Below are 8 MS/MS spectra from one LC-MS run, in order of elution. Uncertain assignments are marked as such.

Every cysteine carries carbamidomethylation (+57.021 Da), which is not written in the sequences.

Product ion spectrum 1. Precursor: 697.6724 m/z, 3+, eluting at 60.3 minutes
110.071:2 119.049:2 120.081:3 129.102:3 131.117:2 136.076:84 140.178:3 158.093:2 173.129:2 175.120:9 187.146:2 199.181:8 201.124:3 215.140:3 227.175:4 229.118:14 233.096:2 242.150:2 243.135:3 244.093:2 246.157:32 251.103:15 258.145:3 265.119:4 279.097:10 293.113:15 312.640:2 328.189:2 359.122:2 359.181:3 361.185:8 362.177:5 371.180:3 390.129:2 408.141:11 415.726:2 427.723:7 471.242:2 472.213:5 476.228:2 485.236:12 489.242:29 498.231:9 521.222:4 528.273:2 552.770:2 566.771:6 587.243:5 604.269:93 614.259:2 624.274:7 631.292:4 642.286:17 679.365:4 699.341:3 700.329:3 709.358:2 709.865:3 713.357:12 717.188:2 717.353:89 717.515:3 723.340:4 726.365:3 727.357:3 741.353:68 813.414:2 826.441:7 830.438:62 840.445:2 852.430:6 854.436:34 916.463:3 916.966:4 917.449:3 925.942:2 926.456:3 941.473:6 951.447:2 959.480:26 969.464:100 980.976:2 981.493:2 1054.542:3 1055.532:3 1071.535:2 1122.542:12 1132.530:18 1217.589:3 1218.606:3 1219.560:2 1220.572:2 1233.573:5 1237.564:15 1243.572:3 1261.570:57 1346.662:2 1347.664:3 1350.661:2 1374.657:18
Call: SGNKSEVKEYLVGDYSMGK
Match confidence: 0.55
Ions assigned:
969.464  y9
485.236  y9++
1132.530  y10
566.771  y10++
1261.570  y11
631.292  y11++
916.966  y16++
830.438  b8
415.726  b8++
959.480  b9
1122.542  b10
129.102  y1-H2O
951.447  y9-H2O
476.228  y9-H2O++
1243.572  y11-H2O
813.414  b8-NH3
941.473  b9-H2O
471.242  b9-H2O++
552.770  b10-H2O++
1218.606  b11-NH3
136.076  Imm-Y

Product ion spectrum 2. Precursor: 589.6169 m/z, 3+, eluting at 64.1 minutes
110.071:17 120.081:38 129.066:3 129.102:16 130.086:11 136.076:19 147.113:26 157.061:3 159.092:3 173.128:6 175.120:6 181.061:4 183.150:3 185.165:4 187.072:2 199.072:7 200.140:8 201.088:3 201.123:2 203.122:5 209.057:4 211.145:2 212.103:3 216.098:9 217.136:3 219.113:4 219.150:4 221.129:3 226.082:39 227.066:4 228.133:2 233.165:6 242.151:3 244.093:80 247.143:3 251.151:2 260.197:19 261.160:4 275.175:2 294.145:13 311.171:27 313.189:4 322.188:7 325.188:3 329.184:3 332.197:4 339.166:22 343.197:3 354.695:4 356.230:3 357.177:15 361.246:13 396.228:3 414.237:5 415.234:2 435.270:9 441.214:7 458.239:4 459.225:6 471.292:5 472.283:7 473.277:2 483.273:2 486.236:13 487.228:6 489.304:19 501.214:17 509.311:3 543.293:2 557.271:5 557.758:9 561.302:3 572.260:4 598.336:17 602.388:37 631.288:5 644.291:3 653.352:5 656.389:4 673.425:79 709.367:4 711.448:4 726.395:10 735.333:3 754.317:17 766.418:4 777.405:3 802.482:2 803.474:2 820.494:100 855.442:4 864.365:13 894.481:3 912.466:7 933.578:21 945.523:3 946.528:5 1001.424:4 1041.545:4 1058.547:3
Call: RDWNYEHLFMDIK
Match confidence: 0.99
Modified residues: none; Monoisotopic mass: 1765.8246 Da; Precursor error: +2.4 ppm
Ions assigned:
147.113  y1
260.197  y2
766.418  y6
572.260  b4
864.365  b6
1001.424  b7
501.214  b7++
557.758  b8++
631.288  b9++
129.102  y1-H2O
130.086  y1-NH3
110.071  Imm-H
120.081  Imm-F
136.076  Imm-Y
159.092  Imm-W
Probably mixed in: FVVHGLTTGEQYIFR, 3+, precursor 589.65. Ions: y1 175.120, b2 247.143, y2 322.188, y3 435.270, b4 483.273, y4 598.336, y5 726.395, y6 855.442

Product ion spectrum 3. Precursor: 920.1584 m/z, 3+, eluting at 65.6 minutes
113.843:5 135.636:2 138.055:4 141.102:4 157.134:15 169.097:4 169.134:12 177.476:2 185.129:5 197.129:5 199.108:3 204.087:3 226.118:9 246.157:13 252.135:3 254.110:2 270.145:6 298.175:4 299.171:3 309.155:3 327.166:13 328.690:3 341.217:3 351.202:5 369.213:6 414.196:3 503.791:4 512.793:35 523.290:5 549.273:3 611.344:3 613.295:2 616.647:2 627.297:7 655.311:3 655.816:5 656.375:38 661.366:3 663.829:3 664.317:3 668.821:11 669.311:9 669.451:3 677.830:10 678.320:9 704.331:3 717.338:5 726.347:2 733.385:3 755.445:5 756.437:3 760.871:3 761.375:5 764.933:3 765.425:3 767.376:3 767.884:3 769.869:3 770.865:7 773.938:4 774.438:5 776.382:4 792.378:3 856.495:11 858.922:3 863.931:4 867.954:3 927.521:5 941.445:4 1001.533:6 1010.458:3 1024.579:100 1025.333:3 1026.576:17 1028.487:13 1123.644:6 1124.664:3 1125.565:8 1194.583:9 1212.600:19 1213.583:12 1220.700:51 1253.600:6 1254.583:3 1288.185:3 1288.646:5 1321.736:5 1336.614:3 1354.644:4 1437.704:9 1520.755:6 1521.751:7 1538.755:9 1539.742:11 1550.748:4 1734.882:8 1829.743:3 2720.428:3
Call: AIPTVNHSGTFSPQTPVPATVPVVDAR
Match confidence: 0.99
Modified residues: none; Monoisotopic mass: 2757.4450 Da; Precursor error: +3.0 ppm; Protein's organism: Mus musculus
Ions assigned:
246.157  y2
656.375  y6
328.690  y6++
755.445  y7
856.495  y8
927.521  y9
1024.579  y10
512.793  y10++
1123.644  y11
1220.700  y12
1321.736  y13
661.366  y13++
773.938  y15++
185.129  b2
733.385  b7
1125.565  b11
1212.600  b12
1437.704  b14
1538.755  b15
769.869  b15++
1734.882  b17
867.954  b17++
369.213  y7-H2O++
503.791  y10-H2O++
764.933  y15-H2O++
765.425  y15-NH3++
1194.583  b12-H2O
1520.755  b15-H2O
1521.751  b15-NH3
760.871  b15-H2O++
761.375  b15-NH3++
858.922  b17-H2O++
157.134  a2
141.102  int(PA-CO)
169.097  int(PA)
169.134  int(PV-CO)
197.129  int(PV)
199.108  int(PT)
226.118  int(PQ)
252.135  int(PAT-H2O)
270.145  int(PAT)
298.175  int(PTV)
309.155  int(PQT-H2O)
327.166  int(PQT)
414.196  int(SPQT)
523.290  int(PQTPV)
774.438  y15++ 13C

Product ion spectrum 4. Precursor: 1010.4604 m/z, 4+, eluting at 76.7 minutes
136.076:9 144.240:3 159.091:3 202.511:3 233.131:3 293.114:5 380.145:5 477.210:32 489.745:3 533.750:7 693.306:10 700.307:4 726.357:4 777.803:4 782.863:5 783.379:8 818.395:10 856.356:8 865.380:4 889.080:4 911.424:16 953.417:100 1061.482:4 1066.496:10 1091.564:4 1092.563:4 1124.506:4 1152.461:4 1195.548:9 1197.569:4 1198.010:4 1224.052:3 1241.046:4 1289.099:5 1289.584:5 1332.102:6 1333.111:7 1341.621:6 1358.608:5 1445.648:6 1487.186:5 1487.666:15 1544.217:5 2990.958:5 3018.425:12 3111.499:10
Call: GYHELHQLLTEENAGEPDSWSSLSYEIPYGDCSVR
Match confidence: 0.90
Modified residues: only the fixed ones; Monoisotopic mass: 4037.8014 Da; Precursor error: +2.7 ppm; Protein's organism: Mus musculus
Ions assigned:
693.306  y6
856.356  y7
953.417  y8
477.210  y8++
1066.496  y9
533.750  y9++
1195.548  y10
1358.608  y11
1445.648  y12
865.380  b7
489.745  b8++
1091.564  b9
782.863  b13++
818.395  b14++
911.424  b16++
1241.046  b22++
1487.186  b26++
1289.099  b23-NH3++
1332.102  b24-H2O++
293.114  int(YE)
380.145  int(SYE)
136.076  Imm-Y
159.091  Imm-W
1092.563  b9 13C

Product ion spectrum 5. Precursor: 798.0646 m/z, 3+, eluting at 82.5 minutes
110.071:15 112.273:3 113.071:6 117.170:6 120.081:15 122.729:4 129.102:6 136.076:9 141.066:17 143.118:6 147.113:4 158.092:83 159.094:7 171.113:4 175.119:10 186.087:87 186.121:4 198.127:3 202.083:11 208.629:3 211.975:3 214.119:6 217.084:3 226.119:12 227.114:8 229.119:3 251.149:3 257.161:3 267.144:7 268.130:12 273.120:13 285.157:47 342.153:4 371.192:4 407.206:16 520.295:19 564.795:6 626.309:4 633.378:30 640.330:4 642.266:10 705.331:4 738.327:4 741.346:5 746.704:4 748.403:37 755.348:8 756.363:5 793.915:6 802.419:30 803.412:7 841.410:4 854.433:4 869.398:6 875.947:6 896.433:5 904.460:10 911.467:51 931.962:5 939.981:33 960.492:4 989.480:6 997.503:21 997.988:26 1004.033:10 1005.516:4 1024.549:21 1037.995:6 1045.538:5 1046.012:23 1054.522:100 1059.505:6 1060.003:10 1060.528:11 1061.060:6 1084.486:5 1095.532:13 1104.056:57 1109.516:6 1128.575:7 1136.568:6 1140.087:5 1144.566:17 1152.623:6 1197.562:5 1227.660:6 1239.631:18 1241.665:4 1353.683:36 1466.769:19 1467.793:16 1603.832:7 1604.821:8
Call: NAVNDAGFHLNSQLYDIITMR
Match confidence: 0.99
Modified residues: none; Monoisotopic mass: 2391.1641 Da; Precursor error: +3.3 ppm; Protein's organism: Mus musculus
Ions assigned:
175.119  y1
407.206  y3
520.295  y4
633.378  y5
748.403  y6
911.467  y7
1024.549  y8
1152.623  y9
1239.631  y10
1353.683  y11
1466.769  y12
1603.832  y13
802.419  y13++
875.947  y14++
904.460  y15++
939.981  y16++
997.503  y17++
1054.522  y18++
1104.056  y19++
186.087  b2
285.157  b3
1109.516  b20++
793.915  y13-NH3++
1046.012  y18-NH3++
1095.532  y19-NH3++
267.144  b3-H2O
268.130  b3-NH3
158.092  a2
257.161  a3
143.118  int(AV-CO)
171.113  int(AV)
202.083  int(NS)
214.119  int(VN)
229.119  int(DI)
251.149  int(HL)
110.071  Imm-H
120.081  Imm-F
136.076  Imm-Y
159.094  a2 13C

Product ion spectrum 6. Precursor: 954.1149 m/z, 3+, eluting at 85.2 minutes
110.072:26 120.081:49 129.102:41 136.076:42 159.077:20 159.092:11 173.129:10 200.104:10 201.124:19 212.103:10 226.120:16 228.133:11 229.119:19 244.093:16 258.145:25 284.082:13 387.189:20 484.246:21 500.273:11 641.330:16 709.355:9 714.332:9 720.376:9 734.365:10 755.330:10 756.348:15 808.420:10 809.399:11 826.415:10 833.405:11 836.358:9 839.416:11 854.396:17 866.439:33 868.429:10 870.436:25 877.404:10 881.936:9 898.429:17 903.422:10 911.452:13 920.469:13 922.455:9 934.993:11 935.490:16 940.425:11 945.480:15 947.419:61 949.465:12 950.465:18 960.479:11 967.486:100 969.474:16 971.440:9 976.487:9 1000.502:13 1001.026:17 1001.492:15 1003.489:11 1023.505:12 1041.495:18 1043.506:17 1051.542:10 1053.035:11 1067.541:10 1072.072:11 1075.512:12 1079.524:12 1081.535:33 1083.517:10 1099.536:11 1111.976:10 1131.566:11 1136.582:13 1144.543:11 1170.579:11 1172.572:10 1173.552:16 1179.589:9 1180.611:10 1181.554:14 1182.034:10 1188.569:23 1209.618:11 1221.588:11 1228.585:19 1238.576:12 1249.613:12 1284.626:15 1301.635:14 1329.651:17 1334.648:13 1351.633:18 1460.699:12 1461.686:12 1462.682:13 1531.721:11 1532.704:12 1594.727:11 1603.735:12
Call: SAVELFETYSMAAMTFNPPVESSHSK
Match confidence: 0.90
Modified residues: none; Monoisotopic mass: 2859.3095 Da; Precursor error: +4.7 ppm; Protein's organism: Mus musculus
Ions assigned:
870.436  y8
967.486  y9
484.246  y9++
1081.535  y10
1228.585  y11
1329.651  y12
1460.699  y13
1531.721  y14
1351.633  y24++
159.077  b2
258.145  b3
387.189  b4
500.273  b5
129.102  y1-H2O
756.348  y7-NH3
949.465  y9-H2O
950.465  y9-NH3
110.072  Imm-H
120.081  Imm-F
136.076  Imm-Y

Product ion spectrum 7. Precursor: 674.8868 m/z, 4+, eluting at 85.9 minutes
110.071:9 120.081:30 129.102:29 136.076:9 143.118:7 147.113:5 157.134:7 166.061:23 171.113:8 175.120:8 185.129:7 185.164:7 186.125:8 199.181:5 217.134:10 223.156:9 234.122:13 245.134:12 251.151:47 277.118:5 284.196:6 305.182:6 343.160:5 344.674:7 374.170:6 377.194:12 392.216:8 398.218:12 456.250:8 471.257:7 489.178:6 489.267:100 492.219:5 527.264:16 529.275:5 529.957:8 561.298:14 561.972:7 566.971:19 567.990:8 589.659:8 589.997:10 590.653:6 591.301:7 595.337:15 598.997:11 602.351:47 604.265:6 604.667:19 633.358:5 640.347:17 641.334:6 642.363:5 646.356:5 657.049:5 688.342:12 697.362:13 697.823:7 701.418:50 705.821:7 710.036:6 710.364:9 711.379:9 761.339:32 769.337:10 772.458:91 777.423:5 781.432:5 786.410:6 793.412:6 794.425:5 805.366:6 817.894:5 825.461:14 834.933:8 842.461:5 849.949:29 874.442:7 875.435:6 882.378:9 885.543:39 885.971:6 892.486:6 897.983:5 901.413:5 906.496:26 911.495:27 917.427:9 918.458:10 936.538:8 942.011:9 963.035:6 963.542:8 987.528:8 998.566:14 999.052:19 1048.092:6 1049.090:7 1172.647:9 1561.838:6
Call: IHFELGKPFKPFEQLLAVLPSASK
Match confidence: 0.99
Modified residues: none; Monoisotopic mass: 2695.5101 Da; Precursor error: +2.9 ppm; Protein's organism: Mus musculus
Ions assigned:
147.113  y1
305.182  y3
392.216  y4
489.267  y5
245.134  y5++
602.351  y6
701.418  y7
772.458  y8
885.543  y9
936.538  y17++
251.151  b2
398.218  b3
527.264  b4
640.347  b5
697.362  b6
825.461  b7
849.949  b14++
566.971  b14+++
906.496  b15++
604.667  b15+++
963.035  b16++
642.363  b16+++
998.566  b17++
1048.092  b18++
129.102  y1-H2O
471.257  y5-H2O
777.423  b13-NH3++
897.983  b15-NH3++
223.156  a2
143.118  int(LG-CO)
157.134  int(LA-CO)
171.113  int(LG)
185.129  int(LA)
186.125  int(GK)
277.118  int(FE)
284.196  int(LAV)
343.160  int(PSAS)
374.170  int(PFE)
110.071  Imm-H
120.081  Imm-F
963.542  b16++ 13C

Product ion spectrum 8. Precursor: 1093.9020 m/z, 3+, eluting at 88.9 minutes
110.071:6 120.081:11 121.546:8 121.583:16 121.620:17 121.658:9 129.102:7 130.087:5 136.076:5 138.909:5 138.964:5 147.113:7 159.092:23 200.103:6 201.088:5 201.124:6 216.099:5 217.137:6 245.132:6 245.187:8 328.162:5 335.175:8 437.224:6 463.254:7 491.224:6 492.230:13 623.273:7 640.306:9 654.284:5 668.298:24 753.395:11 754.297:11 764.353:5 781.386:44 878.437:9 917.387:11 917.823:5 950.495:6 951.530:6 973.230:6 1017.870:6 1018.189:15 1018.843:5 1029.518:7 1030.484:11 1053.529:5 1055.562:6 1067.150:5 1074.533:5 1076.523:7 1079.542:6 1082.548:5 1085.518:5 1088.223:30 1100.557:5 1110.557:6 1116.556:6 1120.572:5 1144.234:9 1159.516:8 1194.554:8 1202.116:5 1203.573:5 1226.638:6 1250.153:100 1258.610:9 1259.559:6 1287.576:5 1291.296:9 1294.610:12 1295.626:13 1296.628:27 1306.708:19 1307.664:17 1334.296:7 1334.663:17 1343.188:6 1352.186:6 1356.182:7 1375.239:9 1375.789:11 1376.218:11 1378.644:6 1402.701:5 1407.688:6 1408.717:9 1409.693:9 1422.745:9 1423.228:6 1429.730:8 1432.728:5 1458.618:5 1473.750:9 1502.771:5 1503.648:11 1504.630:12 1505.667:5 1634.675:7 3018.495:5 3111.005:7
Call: DISTNHLPGLLTSLLGLRPECEQSALEGMK
Match confidence: 0.90
Modified residues: only the fixed ones; Monoisotopic mass: 3278.6639 Da; Precursor error: +6.2 ppm; Protein's organism: Mus musculus
Ions assigned:
147.113  y1
335.175  y3
1116.556  y20++
1250.153  y23++
1306.708  y24++
1375.239  y25++
668.298  b6
781.386  b7
878.437  b8
951.530  b18++
1352.186  b25++
1408.717  b26++
129.102  y1-H2O
130.087  y1-NH3
1423.228  y26-H2O++
1473.750  y27-H2O++
764.353  b7-NH3
1307.664  b24-H2O++
1343.188  b25-H2O++
201.124  a2
640.306  a6
1088.223  prec-NH3+++
110.071  Imm-H

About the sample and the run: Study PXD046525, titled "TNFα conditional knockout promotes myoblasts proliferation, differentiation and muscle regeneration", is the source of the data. Sample: Mus musculus. Sample details: material: primary myoblasts; genotype: floxed control (Tnf flox); time: 2 days differentiation; extract: nuclear protein fraction. Cleavage enzyme: trypsin. Setup: Orbitrap Exploris 480, HCD.